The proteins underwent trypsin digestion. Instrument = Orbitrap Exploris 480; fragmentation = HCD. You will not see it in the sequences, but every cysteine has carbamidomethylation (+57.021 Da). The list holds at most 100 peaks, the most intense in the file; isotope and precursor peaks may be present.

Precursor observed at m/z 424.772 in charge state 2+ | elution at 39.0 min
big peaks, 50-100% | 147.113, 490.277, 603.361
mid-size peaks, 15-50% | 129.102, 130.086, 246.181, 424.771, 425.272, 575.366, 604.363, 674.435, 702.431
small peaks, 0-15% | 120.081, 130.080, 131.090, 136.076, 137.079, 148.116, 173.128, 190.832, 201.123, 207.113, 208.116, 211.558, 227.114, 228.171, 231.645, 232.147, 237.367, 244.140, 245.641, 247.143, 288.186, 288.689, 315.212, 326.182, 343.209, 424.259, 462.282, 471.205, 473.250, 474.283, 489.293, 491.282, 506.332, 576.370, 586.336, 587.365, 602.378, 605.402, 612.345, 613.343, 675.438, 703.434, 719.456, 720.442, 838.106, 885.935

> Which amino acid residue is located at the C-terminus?
That is lysine (K).

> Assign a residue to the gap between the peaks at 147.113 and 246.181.
The residue mass of valine (V) is 99.068, which matches the gap of 99.068.

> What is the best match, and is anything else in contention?
SRVFIVK
P(correct): 95%
Competing matches: -

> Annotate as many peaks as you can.
m/z 147.113: y1
m/z 246.181: y2
m/z 506.332: y4
m/z 605.402: y5
m/z 244.140: b2
m/z 343.209: b3
m/z 490.277: b4
m/z 245.641: b4++
m/z 603.361: b5
m/z 702.431: b6
m/z 129.102: y1-H2O
m/z 130.086: y1-NH3
m/z 228.171: y2-H2O
m/z 227.114: b2-NH3
m/z 326.182: b3-NH3
m/z 473.250: b4-NH3
m/z 586.336: b5-NH3
m/z 315.212: a3
m/z 462.282: a4
m/z 575.366: a5
m/z 674.435: a6
m/z 424.771: precursor++
m/z 247.143: internal VF
m/z 120.081: imm(F)
m/z 131.090: y1-NH3 M+1
m/z 148.116: y1 M+1
m/z 425.272: precursor++ M+1
m/z 491.282: b4 M+1
m/z 576.370: a5 M+1
m/z 604.363: b5 M+1
m/z 675.438: a6 M+1
m/z 703.434: b6 M+1

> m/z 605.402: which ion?
Ion: y5. m/z: 605.402. Corresponds to the last 5 residues (VFIVK), charge 1+.

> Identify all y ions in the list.
y1, y2, y4 and y5.

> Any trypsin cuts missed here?
The sequence shows 1: after R2.

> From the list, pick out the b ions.
b2, b3, b4, b5 and b6.